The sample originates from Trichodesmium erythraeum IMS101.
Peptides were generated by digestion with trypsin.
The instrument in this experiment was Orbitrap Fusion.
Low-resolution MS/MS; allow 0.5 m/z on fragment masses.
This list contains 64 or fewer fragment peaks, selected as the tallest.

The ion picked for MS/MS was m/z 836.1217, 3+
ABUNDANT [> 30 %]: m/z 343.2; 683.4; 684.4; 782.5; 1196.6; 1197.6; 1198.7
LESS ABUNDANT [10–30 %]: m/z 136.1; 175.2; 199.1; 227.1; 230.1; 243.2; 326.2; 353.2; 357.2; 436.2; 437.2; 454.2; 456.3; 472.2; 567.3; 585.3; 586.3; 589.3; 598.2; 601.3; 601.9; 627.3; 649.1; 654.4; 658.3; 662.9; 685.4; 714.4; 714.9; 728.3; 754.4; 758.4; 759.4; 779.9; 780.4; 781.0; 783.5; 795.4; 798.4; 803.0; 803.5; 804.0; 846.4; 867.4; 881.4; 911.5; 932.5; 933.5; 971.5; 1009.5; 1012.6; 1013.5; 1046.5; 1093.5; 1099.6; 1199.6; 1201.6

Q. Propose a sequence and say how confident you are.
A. ELTQIIQDLQQPSTEVPLGQLR (99%)

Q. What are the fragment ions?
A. 683.4 is y6 | 1196.6 is y11 | 1197.6 is y11 13C | 684.4 is y6 13C | 782.5 is y7 | 585.3 is b5 | 567.3 is b5-18 | 454.2 is b4-18 | 1012.6 is y9 | 586.3 is y5 | 1046.5 is b19^2+ | 472.2 is b4 | 243.2 is b2 | 175.2 is y1 | 662.9 is y12^2+ | 1099.6 is y10 | 798.4 is b14^2+ | 911.5 is y8 | 456.3 is y8^2+ or y4-17 | 326.2 is b3-18